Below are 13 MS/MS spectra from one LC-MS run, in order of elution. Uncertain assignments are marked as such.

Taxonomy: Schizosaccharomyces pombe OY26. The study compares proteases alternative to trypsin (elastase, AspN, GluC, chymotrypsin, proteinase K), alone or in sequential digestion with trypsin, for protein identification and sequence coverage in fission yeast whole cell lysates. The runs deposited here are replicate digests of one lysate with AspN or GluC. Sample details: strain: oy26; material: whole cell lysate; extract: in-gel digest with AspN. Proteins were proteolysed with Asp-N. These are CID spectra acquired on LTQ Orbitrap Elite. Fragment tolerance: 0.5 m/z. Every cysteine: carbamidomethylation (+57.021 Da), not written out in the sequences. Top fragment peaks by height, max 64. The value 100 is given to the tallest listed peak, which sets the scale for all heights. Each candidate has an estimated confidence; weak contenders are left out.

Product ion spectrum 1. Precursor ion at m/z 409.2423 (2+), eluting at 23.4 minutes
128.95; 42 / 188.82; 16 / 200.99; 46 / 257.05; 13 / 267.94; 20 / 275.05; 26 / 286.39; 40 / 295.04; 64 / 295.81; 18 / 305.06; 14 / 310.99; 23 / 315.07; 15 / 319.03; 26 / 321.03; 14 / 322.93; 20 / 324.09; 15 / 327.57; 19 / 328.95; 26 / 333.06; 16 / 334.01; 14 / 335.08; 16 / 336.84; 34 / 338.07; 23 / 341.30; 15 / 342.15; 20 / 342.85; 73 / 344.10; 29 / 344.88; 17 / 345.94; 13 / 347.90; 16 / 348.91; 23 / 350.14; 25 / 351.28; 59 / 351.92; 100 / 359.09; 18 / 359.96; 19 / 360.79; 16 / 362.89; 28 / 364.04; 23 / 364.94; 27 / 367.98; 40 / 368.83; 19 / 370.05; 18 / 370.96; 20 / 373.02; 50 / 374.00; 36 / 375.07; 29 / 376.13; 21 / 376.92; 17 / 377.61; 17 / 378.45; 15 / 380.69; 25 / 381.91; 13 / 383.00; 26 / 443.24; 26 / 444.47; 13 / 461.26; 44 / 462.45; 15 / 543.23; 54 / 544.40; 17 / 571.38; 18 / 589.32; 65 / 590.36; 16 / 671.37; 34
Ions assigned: 275.05 = y2 +KK, 461.26 = y4 +GE, 589.32 = y5 +K, 351.92 = y6++ +I, 543.23 = b5, 671.37 = b6 +K, 443.24 = y4-H2O, 200.99 = a2, 462.45 = y4 iso1, 544.40 = b5 iso1, 590.36 = y5 iso1
Call: DIKGEKK
ID confidence: 90%
Cleavages seen: 5 of 6
Measured neutral mass: 816.470 Da
Stretches of unproven order: G4-E5

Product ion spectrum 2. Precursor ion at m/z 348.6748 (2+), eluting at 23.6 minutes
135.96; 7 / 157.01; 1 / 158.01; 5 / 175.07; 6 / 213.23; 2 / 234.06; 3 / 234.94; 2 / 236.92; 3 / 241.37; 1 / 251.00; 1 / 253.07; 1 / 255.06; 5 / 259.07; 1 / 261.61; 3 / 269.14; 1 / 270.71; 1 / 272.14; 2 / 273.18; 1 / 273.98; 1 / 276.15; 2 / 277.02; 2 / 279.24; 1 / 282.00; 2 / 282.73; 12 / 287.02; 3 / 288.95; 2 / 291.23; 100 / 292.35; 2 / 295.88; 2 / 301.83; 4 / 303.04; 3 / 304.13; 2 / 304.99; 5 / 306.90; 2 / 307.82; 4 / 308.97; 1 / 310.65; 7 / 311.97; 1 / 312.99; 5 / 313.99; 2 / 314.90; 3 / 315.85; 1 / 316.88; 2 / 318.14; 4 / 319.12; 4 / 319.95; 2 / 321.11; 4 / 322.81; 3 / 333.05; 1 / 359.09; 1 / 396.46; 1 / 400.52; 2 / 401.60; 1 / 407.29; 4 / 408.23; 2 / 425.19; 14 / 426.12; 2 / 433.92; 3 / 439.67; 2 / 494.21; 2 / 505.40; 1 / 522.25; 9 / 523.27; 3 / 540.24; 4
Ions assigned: none
Call: not identified
Measured neutral mass: 695.335 Da

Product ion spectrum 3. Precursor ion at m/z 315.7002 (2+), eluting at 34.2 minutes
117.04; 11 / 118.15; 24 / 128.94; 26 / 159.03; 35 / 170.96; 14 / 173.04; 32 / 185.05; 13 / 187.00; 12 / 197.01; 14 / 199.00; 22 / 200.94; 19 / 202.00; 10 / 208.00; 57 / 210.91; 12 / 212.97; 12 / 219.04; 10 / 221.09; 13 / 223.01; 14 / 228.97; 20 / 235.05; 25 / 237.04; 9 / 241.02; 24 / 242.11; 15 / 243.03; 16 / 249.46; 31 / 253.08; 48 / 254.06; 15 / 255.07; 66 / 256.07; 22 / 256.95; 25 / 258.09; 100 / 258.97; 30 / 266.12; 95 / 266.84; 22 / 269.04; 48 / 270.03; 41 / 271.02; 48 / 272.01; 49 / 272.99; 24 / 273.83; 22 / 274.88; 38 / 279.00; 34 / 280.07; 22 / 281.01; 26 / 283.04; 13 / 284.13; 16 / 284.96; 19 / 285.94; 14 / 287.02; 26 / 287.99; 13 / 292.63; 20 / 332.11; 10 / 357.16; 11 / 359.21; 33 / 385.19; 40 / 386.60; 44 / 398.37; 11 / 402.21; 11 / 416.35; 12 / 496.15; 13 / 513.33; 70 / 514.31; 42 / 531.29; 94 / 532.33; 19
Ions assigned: none
Call: unidentified
Measured neutral mass: 629.386 Da

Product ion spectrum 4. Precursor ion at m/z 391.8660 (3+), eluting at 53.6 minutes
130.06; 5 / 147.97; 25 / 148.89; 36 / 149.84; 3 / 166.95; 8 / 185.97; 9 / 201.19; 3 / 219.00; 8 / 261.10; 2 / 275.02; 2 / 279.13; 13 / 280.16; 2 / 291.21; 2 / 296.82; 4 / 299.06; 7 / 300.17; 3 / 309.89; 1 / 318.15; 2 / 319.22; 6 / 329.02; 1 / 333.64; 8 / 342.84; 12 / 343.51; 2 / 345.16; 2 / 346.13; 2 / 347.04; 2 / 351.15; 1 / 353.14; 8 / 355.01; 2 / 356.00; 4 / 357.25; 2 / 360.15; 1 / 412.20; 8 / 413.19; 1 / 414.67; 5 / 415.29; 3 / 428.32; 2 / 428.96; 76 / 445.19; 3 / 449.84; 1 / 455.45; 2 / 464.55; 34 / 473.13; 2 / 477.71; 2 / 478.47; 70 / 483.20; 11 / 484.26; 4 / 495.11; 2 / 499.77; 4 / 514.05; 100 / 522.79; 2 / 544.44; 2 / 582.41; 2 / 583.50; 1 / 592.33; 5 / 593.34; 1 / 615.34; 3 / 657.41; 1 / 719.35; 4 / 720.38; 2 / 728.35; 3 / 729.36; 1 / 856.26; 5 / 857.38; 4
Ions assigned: none
Call: not identified
Measured neutral mass: 1172.576 Da

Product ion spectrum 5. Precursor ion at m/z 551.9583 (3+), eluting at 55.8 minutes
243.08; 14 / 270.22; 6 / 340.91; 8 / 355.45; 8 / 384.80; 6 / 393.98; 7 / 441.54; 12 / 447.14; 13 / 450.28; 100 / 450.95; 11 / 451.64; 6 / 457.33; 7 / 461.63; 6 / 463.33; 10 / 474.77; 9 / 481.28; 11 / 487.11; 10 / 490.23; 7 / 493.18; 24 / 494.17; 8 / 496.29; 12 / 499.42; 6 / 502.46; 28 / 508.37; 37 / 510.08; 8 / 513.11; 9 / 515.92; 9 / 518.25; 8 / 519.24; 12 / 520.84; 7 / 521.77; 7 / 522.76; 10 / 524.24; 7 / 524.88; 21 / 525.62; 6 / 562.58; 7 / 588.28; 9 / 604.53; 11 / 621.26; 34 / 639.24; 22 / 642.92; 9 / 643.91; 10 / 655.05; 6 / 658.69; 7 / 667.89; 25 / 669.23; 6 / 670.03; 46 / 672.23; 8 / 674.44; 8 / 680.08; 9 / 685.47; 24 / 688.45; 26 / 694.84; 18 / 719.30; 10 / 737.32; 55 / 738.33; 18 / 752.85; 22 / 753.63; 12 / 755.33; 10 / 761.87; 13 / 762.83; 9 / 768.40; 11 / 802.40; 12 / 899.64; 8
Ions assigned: none
Call: unidentified
Measured neutral mass: 1652.853 Da

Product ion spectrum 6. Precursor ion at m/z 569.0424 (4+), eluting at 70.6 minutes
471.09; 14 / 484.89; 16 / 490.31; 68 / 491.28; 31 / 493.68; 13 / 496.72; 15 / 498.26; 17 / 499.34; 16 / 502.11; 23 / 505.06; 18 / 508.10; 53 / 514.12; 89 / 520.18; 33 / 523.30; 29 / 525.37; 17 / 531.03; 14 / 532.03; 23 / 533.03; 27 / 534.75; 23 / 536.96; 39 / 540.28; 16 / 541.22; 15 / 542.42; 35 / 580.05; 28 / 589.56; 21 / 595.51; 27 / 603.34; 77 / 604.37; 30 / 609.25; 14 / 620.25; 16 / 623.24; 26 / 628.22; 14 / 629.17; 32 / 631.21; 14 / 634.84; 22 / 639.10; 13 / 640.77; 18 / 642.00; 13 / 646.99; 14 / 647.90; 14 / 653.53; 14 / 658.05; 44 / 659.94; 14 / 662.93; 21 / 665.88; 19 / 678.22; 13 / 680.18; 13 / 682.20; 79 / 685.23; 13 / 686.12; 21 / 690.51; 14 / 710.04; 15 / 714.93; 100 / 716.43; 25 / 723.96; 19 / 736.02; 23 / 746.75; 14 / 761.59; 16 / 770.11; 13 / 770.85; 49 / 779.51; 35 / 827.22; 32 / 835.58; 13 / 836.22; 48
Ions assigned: 490.31 = y4, 603.34 = y5 +I, 716.43 = y6 +L, 736.02 = b13++, 779.51 = b14++ +S, 520.18 = b14+++, 836.22 = b15++ +L, 629.17 = b17+++ +IT, 714.93 = b19+++ +EK, 491.28 = y4 iso1, 604.37 = y5 iso1
Call: DSRHSKNEGFPNTSLITEKL
ID confidence: 95%
Cleavages seen: 6 of 19
Measured neutral mass: 2272.140 Da
Stretches of unproven order: D1-T13, E18-K19

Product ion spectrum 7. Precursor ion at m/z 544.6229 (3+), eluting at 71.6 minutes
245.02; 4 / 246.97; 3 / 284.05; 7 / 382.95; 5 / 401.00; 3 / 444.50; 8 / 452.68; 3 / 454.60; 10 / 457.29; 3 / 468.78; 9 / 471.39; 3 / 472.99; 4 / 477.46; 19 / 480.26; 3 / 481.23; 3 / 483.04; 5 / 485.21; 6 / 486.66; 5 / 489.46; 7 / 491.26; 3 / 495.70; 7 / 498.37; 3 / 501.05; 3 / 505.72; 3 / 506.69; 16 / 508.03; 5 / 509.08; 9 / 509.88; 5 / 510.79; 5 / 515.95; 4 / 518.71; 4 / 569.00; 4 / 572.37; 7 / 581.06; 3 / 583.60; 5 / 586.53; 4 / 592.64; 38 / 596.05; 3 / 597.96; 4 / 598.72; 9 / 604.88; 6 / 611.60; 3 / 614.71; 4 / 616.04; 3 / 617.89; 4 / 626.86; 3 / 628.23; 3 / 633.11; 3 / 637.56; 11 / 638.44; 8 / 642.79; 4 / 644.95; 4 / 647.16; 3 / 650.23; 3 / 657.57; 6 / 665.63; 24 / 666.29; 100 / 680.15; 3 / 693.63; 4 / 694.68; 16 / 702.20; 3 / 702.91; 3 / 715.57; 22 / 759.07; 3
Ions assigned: 485.21 = y3 +YRF, 592.64 = y9++, 666.29 = y10++ +F, 715.57 = y11++ +V, 506.69 = y12+++ +S, 477.46 = y7++ or y11+++
Call: DSVFETRAKIYRF
ID confidence: 98%
Cleavages seen: 5 of 12
Measured neutral mass: 1630.847 Da
Stretches of unproven order: E5-I10, Y11-F13

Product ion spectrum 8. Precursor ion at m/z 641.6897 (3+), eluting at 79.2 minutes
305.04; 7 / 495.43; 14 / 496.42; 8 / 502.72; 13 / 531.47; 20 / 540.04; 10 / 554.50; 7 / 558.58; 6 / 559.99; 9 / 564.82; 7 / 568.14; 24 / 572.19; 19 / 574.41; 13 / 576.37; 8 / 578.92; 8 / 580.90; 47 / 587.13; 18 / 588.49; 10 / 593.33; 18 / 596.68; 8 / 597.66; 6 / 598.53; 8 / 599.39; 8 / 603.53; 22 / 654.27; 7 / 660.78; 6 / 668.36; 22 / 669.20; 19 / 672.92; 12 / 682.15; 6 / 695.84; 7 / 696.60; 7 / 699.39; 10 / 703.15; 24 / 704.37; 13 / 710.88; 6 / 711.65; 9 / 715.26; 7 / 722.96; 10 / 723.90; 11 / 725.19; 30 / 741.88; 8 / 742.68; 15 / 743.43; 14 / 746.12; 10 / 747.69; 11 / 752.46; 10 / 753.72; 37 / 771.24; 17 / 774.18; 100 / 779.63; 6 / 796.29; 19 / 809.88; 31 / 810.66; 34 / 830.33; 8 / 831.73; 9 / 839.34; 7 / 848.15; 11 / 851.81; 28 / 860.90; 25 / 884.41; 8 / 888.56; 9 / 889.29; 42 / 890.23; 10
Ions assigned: 305.04 = y3 +TGQ, 588.49 = y6 +LGI, 598.53 = y12++, 848.15 = y16++, 668.36 = b12++, 753.72 = b14++ +LG, 809.88 = b15++ +I, 889.29 = b17++ +TG, 725.19 = b13++ or y7
Call: DIPRFVGTGRVHLGITGQ
ID confidence: 90%
Cleavages seen: 6 of 17
Measured neutral mass: 1922.047 Da
Stretches of unproven order: D1-I2, P3-V6, G7-H12, L13-G14, T16-G17

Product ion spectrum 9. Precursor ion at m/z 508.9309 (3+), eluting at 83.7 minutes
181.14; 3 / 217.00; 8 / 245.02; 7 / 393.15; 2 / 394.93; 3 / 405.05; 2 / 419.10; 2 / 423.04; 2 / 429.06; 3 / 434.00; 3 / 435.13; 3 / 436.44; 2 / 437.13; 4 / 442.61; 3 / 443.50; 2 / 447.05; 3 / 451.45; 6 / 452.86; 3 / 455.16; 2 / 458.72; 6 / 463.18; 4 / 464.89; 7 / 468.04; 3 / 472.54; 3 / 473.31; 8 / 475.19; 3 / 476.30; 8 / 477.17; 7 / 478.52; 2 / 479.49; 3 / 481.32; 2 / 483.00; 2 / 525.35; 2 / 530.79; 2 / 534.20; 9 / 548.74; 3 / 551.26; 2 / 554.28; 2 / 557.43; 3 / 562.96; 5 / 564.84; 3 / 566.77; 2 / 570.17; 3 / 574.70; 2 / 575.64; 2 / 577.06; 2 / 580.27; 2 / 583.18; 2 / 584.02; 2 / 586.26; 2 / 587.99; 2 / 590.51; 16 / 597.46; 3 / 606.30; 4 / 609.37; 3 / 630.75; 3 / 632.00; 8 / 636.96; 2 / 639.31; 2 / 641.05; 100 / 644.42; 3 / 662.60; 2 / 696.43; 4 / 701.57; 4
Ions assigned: 639.31 = y5, 534.20 = y9++, 590.51 = y10++ +I, 641.05 = y11++ +T, 245.02 = b2 +DE, 632.00 = y11-H2O++
Call: DETIDAIKKIYES
ID confidence: 85%
Cleavages seen: 4 of 12
Measured neutral mass: 1523.771 Da
Stretches of unproven order: D1-E2, D5-K8, K9-S13

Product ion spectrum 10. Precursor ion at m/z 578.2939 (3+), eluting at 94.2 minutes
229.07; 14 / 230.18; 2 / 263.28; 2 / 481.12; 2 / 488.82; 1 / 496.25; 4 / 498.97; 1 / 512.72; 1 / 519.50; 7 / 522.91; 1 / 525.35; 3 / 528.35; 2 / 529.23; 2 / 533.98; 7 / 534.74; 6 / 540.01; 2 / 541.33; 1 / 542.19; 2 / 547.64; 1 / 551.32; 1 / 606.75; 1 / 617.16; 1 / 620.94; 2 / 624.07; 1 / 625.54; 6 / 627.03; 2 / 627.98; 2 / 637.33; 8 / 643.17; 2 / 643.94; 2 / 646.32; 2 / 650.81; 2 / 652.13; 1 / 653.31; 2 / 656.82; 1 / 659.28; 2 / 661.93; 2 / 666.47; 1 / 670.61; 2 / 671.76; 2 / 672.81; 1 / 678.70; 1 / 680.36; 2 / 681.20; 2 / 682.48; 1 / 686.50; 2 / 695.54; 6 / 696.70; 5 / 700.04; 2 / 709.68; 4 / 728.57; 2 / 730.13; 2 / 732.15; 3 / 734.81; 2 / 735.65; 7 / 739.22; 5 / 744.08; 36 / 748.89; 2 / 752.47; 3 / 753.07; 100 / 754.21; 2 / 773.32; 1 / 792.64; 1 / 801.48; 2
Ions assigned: 229.07 = y2 +PL, 637.33 = b10++, 753.07 = b13++ +SGS, 801.48 = b14++ +P, 744.08 = b13-H2O++
Call: DPSVHKWFYISGSPL
ID confidence: 75%
Measured neutral mass: 1731.860 Da

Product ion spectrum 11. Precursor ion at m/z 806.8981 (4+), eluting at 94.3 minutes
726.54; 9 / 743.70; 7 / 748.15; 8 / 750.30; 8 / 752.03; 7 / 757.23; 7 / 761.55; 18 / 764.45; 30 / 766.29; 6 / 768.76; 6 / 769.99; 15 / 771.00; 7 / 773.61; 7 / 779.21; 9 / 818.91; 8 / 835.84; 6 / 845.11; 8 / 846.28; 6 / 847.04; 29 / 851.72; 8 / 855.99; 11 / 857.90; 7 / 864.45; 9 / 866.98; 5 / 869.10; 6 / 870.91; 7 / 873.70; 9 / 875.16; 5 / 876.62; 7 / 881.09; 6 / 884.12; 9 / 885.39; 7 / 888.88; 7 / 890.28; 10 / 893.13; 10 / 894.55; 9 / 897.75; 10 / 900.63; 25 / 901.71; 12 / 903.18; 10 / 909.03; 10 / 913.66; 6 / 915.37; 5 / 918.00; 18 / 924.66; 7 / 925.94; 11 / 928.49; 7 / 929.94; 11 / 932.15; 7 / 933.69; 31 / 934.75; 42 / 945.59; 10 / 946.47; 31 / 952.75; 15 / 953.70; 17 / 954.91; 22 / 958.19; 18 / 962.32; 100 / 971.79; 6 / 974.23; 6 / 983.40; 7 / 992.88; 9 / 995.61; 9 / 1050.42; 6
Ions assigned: none
Call: unidentified
Measured neutral mass: 3223.563 Da

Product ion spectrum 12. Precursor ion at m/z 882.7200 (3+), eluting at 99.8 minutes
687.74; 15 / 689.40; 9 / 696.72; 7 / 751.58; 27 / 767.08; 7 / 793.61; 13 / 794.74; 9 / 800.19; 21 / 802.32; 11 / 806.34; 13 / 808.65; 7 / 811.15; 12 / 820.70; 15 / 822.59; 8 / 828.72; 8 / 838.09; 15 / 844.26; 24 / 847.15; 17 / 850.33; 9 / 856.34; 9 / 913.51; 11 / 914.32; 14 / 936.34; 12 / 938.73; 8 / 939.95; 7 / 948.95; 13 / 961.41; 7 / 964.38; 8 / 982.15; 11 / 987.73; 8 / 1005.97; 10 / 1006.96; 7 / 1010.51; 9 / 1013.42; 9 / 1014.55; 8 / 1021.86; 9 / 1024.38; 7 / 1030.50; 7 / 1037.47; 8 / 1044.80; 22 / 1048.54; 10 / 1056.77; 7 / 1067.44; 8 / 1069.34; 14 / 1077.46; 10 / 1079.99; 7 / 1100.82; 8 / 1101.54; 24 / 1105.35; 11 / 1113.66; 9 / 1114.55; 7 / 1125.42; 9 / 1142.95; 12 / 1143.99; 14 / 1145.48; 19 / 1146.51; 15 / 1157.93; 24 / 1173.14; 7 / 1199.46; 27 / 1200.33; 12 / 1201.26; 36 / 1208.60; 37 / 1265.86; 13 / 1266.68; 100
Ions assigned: 1048.54 = y11, 1145.48 = y12 +P, 751.58 = b12++, 800.19 = b13++ +P, 1005.97 = b17++, 802.32 = y9-H2O, 1030.50 = y11-H2O, 1146.51 = y12 iso1
Call: DRWVDEDEQEAQPEVSPFGAGGMP
ID confidence: 90%
Cleavages seen: 3 of 23
Measured neutral mass: 2645.138 Da
Stretches of unproven order: D1-Q12, E14-P17, F18-P24

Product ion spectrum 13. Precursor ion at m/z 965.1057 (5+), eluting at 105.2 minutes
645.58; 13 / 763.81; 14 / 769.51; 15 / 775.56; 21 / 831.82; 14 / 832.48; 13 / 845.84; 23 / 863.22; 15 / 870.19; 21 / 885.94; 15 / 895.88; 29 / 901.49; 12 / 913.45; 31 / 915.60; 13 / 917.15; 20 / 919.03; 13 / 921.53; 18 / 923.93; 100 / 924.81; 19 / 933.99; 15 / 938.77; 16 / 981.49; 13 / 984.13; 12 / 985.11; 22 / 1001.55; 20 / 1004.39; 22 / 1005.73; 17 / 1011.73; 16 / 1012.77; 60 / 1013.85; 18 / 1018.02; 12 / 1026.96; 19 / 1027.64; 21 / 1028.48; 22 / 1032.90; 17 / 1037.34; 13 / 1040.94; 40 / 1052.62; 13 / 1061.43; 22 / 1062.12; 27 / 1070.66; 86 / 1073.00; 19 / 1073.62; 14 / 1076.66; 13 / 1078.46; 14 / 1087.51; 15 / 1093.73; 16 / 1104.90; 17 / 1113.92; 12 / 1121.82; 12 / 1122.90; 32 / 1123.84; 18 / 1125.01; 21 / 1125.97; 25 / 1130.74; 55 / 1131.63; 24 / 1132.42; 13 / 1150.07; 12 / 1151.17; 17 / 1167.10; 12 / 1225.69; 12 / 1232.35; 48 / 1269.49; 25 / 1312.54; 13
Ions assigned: none
Call: not identified
Measured neutral mass: 4820.492 Da